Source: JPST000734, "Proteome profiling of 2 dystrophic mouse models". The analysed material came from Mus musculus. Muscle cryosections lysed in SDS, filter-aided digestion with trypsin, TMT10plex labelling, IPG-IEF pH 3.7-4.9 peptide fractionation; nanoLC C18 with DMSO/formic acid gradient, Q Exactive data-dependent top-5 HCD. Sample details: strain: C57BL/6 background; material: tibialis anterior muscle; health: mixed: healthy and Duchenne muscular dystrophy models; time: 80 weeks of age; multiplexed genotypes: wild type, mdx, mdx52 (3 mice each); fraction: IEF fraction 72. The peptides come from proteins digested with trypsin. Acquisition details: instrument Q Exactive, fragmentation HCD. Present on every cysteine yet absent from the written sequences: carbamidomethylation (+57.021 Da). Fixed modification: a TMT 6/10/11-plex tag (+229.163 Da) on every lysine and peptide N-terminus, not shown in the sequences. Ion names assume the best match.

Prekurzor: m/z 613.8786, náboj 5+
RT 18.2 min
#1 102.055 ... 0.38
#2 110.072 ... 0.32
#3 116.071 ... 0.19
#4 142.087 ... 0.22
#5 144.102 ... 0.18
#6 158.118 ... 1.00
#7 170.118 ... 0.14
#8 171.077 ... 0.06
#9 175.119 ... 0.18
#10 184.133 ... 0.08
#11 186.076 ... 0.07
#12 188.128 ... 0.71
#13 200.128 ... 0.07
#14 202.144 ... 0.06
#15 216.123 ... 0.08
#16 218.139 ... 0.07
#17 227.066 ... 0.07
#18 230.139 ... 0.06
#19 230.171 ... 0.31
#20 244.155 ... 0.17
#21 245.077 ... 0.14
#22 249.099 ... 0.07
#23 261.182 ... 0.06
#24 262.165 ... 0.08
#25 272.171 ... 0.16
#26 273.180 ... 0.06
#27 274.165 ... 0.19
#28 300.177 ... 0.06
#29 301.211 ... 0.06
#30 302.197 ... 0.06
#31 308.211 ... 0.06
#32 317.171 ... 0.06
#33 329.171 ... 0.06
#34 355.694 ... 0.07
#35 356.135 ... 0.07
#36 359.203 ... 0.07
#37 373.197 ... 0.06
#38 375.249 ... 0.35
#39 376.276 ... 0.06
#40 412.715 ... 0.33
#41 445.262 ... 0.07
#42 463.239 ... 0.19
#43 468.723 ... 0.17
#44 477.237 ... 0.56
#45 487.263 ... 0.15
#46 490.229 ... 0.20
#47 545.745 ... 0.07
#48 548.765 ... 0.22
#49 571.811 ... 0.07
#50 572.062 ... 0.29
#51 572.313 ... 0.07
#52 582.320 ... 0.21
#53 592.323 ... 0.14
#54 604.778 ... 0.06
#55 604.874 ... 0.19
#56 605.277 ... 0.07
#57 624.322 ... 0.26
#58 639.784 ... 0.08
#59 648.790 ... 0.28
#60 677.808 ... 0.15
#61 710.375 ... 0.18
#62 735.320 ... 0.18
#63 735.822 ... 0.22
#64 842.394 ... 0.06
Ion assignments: y1 +R 175.119; y2 +P 272.171; y3 +S 359.203; y5 +GA 487.263; y6 +H 624.322; y9²⁺ +EPE 490.229; b1 +A 301.211; b3 +GS 445.262; y10-H2O²⁺ 545.745; Imm-E 102.055; Imm-H 110.072; cleaved tag 230.171
Best candidate: AGSAGGECDEDGAAPAGRVEEPEHGASPR
Match confidence: 75%
Alternative assignments: none found
Observed mass: 3064.357 Da